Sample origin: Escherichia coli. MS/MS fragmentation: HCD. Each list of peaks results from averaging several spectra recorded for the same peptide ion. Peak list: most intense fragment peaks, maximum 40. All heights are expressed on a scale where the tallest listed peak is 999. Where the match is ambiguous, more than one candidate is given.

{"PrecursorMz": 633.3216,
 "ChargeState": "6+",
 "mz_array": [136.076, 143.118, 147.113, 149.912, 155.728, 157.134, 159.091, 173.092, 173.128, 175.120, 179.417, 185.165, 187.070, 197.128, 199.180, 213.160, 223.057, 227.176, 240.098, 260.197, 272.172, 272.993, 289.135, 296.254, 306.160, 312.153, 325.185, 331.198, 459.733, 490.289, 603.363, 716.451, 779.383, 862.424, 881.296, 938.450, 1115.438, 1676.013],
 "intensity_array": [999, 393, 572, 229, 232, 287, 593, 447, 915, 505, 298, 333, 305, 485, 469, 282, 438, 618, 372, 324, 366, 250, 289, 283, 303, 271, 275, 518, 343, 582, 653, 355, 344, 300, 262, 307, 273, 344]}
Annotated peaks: 147.113 is y1; 260.197 is y2; 312.153 is b3-18; 490.289 is y4; 603.363 is y5; 716.451 is y6
Match: ESLEQRPDVEQADVSITEAHVTGTASAEQLIETIK, 0.60